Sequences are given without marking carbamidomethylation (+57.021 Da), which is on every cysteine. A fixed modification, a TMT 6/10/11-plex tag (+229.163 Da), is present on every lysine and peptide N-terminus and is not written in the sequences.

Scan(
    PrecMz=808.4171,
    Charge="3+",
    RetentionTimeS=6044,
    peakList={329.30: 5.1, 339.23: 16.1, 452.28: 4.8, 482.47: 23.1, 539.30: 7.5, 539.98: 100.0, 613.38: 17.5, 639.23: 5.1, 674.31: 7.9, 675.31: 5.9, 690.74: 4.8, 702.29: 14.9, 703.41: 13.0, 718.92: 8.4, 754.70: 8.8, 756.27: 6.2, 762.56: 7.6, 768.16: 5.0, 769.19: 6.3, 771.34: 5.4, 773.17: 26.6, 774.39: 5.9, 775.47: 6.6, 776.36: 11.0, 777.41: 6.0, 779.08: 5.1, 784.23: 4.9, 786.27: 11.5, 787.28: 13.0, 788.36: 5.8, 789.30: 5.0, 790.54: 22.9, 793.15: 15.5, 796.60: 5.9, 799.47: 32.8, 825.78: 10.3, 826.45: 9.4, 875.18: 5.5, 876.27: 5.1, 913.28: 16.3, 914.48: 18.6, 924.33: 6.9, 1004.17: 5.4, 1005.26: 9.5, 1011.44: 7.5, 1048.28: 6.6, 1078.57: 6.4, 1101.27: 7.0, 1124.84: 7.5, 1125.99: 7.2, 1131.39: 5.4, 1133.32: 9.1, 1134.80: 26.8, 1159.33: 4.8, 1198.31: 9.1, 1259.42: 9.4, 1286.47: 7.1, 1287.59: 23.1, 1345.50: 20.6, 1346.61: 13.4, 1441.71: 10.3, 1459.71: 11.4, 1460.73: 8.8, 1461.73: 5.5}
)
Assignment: GFGKDDFPGGVDNQELNR
Estimated confidence: very high
Modified residues: only the fixed ones | Mass error: +0.5 ppm | Bonds covered: 6 of 17
Explained peaks:
482.47 → b5²⁺
539.98 → b6²⁺
613.38 → b7²⁺
718.92 → b10²⁺
756.27 → y6-NH3
773.17 → y6
825.78 → b12²⁺
1011.44 → b15²⁺
1078.57 → b6
1345.50 → y12
1346.61 → y12 isotope

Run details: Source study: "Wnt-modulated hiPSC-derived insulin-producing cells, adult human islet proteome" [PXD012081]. Sampled organism(s): Homo sapiens. Sample conditions: run type: fraction series; material: hiPSC-derived pancreatic endocrine cells and adult pancreatic islets (mixed in TMT pool); extract: basic pH reversed-phase peptide fraction. Protein cleavage by trypsin. Instrument and fragmentation method: Orbitrap Fusion, CID. Fragment masses are of low resolution, good to about 0.5 m/z.